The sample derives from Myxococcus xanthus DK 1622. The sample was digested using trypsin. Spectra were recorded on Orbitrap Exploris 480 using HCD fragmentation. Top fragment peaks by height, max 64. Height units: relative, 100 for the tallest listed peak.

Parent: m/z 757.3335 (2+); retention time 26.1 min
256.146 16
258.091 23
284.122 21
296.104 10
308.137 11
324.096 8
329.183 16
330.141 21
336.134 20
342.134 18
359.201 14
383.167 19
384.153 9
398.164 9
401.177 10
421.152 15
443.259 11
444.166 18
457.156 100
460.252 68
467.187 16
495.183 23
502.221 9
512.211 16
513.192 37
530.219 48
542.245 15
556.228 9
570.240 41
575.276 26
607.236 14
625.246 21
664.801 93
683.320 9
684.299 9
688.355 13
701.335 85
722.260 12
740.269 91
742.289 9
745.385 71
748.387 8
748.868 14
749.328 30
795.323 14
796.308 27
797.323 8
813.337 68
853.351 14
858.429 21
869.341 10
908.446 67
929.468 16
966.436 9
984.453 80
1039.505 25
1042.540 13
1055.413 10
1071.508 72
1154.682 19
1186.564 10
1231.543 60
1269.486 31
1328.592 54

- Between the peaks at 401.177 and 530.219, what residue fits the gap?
  Observed difference: 129.042. Matching residue: glutamate (E). Residue mass: 129.043.

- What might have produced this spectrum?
  #1 NAGSAEPGEPEDDLL (prob. 99%)

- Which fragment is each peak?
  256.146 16 ?
258.091 23 ?
284.122 21 int EPG
296.104 10 ?
308.137 11 ?
324.096 8 ?
329.183 16 ?
330.141 21 b4
336.134 20 ?
342.134 18 ?
359.201 14 ?
383.167 19 b5-18
384.153 9 b5-17
398.164 9 ?
401.177 10 b5
421.152 15 ?
443.259 11 ?
444.166 18 ?
457.156 100 int PEDD
460.252 68 ?
467.187 16 ?
495.183 23 ?
502.221 9 ?
512.211 16 b6-18
513.192 37 b6-17
530.219 48 b6
542.245 15 ?
556.228 9 ?
570.240 41 int PEDDL
575.276 26 ?
607.236 14 ?
625.246 21 int PGEPED
664.801 93 ?
683.320 9 y6-18
684.299 9 b8
688.355 13 ?
701.335 85 y6
722.260 12 ?
740.269 91 ?
742.289 9 ?
745.385 71 ?
748.387 8 ?
748.868 14 ?
749.328 30 ?
795.323 14 b9-18
796.308 27 b9-17
797.323 8 ?
813.337 68 b9
853.351 14 ?
858.429 21 ?
869.341 10 ?
908.446 67 ?
929.468 16 ?
966.436 9 y9-18
984.453 80 y9
1039.505 25 ?
1042.540 13 ?
1055.413 10 ?
1071.508 72 ?
1154.682 19 ?
1186.564 10 ?
1231.543 60 ?
1269.486 31 b13
1328.592 54 y13

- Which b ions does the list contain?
  b4, b5, b6, b8, b9 and b13.